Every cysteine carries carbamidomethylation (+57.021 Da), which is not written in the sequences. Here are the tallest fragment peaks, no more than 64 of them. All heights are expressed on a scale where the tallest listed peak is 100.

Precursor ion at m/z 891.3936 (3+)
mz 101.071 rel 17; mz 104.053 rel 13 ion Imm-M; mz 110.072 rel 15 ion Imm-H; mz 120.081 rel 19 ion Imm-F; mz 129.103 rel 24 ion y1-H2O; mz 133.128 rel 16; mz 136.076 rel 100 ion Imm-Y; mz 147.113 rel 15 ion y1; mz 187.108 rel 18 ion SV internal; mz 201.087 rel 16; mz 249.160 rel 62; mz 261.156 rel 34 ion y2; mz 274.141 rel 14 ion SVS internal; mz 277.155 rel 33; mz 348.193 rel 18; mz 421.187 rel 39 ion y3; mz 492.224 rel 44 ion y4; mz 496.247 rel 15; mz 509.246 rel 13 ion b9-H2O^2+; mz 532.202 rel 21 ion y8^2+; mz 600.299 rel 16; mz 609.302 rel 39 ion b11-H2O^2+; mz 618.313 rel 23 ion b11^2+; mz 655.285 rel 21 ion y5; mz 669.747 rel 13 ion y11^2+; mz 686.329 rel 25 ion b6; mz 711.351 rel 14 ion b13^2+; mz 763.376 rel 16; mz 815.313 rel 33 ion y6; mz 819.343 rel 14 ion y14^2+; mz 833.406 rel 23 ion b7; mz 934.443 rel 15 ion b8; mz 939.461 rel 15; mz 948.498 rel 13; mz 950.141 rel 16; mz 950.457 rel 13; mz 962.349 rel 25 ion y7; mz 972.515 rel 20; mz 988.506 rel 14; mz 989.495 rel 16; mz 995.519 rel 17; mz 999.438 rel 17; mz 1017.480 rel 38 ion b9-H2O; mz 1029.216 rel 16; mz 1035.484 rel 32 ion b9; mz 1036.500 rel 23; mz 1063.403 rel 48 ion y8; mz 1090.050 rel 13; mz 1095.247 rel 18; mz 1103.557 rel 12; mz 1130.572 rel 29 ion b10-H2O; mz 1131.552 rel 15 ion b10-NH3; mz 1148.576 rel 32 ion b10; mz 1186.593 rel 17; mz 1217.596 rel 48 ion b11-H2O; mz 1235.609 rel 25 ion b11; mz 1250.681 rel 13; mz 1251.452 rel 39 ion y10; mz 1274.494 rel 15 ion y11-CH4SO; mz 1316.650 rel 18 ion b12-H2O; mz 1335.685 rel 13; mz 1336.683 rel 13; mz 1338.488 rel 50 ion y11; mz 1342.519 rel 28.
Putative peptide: YTNGHLFTTISVSGMTM[Oxidation]CYACNK
ID confidence: 99%
Mods: oxidation on M17 | Molecular formula: C113H174N30O37S4 | Precursor mass error: +1.9 ppm | Backbone bonds with an ion: 16 of 22 | Species: Homo sapiens | Residues the ladder does not order: Y1-L6, G14-M15

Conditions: Organism: Homo sapiens. Conditions of this sample: strain: Jurkat; extract: K-GG peptide immunoprecipitation; method: SILAC triple labelling (light/medium/heavy), basic reversed-phase fractionation; fraction: basic reversed-phase fraction 1. Proteins were digested with trypsin. Note that fragmentation was by HCD.